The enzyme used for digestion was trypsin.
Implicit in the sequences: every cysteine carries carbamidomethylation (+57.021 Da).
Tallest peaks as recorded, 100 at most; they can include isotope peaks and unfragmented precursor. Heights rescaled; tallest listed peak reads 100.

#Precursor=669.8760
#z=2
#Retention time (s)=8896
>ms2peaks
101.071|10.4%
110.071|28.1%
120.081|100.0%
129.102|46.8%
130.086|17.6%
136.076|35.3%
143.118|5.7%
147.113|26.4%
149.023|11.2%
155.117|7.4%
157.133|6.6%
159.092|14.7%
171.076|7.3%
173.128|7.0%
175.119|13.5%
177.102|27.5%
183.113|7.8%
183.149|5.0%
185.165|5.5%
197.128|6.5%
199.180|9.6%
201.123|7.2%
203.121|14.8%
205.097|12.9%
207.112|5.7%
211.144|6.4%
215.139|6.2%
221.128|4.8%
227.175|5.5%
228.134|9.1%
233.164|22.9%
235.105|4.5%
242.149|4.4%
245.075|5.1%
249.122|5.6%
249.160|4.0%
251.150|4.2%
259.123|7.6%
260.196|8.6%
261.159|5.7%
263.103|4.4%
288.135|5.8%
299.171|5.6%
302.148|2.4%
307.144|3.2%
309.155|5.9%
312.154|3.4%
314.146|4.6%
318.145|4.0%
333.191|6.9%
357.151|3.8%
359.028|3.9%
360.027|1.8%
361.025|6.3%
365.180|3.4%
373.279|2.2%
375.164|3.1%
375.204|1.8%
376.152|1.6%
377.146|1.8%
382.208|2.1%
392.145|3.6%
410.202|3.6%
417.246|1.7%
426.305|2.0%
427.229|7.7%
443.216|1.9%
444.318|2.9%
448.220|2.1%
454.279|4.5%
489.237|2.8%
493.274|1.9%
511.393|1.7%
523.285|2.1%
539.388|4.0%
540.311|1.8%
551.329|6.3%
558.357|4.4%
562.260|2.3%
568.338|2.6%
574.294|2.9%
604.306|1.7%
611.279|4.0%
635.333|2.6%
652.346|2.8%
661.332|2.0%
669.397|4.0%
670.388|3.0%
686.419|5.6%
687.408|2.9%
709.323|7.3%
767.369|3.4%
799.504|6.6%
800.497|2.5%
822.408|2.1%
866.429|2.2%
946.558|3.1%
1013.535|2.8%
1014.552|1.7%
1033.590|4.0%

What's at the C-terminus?
Lysine (K)

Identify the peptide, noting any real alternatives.
GFTSFIQNALIK [99%]

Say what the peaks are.
147.113: y_1, 260.196: y_2, 373.279: y_3, 444.318: y_4, 558.357: y_5, 686.419: y_6, 799.504: y_7, 946.558: y_8, 1033.590: y_9, 205.097: b_2, 129.102: y_1-H2O, 130.086: y_1-NH3, 426.305: y_4-H2O, 288.135: b_3-H2O, 375.164: b_4-H2O, 177.102: a_2, 299.171: int. NAL, 314.146: int. QNA, 427.229: int. IQNA, 101.071: imm Q, 120.081: imm F

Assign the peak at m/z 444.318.
For m/z 444.318, the assignment is y_4: the last 4 residues (ALIK), charge 1+.